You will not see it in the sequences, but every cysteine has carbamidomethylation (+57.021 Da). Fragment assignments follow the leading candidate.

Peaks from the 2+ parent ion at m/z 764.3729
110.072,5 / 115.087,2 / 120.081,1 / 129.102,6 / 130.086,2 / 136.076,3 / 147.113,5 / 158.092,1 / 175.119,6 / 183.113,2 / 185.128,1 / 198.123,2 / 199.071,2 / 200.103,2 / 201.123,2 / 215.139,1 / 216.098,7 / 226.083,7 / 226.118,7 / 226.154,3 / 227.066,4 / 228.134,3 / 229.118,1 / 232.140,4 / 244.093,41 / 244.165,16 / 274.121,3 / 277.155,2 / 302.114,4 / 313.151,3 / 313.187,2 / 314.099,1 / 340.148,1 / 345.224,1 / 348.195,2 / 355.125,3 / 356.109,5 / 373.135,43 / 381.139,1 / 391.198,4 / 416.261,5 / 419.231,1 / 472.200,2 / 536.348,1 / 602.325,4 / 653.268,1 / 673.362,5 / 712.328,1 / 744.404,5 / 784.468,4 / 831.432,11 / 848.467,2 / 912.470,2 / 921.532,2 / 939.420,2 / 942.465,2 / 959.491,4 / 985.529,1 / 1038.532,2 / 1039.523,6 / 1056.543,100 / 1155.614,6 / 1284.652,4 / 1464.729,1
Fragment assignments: 158.092 = y(1)-17, 175.119 = y(1), 185.128 = internal AI, 198.123 = internal PQ-28, 200.103 = internal AAG, 201.123 = internal EV-28, 216.098 = a(2), 226.083 = b(2)-18, 226.118 = internal PQ, 227.066 = b(2)-17, 229.118 = internal EV, 232.140 = y(2), 244.093 = b(2), 313.151 = internal PQS, 345.224 = y(3), 355.125 = b(3)-18, 356.109 = b(3)-17, 373.135 = b(3), 416.261 = y(4), 472.200 = b(4), 602.325 = y(6), 673.362 = y(7), 744.404 = y(8), 831.432 = y(9), 942.465 = y(10)-17, 959.491 = y(10), 1038.532 = y(11)-18, 1039.523 = y(11)-17, 1056.543 = y(11), 1155.614 = y(12), 1284.652 = y(13)
Sequences that fit:
#1 NEEVPQSAAGEAIGR: 0.99
Modifications: none
Share of listed intensity explained: 76%
Backbone bonds with an ion: 12 of 14
Protein match: Cell division cycle protein 20 homolog isoform X1 (LOC118276418, A0A9R0DF34)
Location: 143-157
Measured neutral mass: 1526.731 Da

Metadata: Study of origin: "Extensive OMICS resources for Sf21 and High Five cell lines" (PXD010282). Organisms in this study: Spodoptera frugiperda and Trichoplusia ni. Conditions of this sample: strain: Sf21; material: cells; extract: tryptic peptides, high pH reversed-phase prefractionated; method: MaxQuant Andromeda peak list, HCD FTMS. The protease here was trypsin. Peaks come from MaxQuant's processed lists, in which most multiply charged fragments are given as 1+.